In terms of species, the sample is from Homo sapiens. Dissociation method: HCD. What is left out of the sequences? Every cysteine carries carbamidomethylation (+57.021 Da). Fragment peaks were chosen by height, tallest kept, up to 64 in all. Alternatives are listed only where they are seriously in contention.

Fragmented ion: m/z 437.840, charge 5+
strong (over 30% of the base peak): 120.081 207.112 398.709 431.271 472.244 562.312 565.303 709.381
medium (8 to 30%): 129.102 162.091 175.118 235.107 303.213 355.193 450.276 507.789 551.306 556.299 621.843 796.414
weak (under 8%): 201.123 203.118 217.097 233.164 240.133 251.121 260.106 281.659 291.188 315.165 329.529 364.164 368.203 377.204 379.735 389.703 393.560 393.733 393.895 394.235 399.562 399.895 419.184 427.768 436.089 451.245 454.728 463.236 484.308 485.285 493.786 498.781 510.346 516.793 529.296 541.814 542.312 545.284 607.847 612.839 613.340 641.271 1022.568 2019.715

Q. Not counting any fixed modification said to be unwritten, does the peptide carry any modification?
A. Modifications to report: none.

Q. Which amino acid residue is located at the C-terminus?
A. R, arginine.

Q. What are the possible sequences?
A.
#1 PKRKEFLDDLFSFMQKR - strong, 90%

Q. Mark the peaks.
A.
| m/z | ion |
|---|---|
| 175.118 | y1 |
| 303.213 | y2 |
| 431.271 | y3 |
| 562.312 | y4 |
| 281.659 | y4++ |
| 709.381 | y5 |
| 355.193 | y5++ |
| 796.414 | y6 |
| 398.709 | y6++ |
| 472.244 | y7++ |
| 315.165 | y7+++ |
| 510.346 | b4 |
| 393.733 | b6++ |
| 450.276 | b7++ |
| 507.789 | b8++ |
| 565.303 | b9++ |
| 377.204 | b9+++ |
| 621.843 | b10++ |
| 545.284 | y4-NH3 |
| 389.703 | y6-H2O++ |
| 463.236 | y7-H2O++ |
| 498.781 | b8-H2O++ |
| 556.299 | b9-H2O++ |
| 612.839 | b10-H2O++ |
| 207.112 | int FS-CO |
| 217.097 | int FS-H2O |
| 235.107 | int FS |
| 260.106 | int MQ |
| 120.081 | imm(F) |
| 613.340 | b10-H2O++ isotope |

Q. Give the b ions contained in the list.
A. b4, b6, b7, b8, b9 and b10.

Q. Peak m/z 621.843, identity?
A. The peak at m/z 621.843 comes from b10++, that is, the first 10 residues (PKRKEFLDDL), charge 2+.

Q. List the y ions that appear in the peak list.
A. y1, y2, y3, y4, y5, y6 and y7.

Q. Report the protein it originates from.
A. AT-rich interactive domain-containing protein 3A (ARID3A, Q99856), residues 239 to 255 (shared; other genes: 1).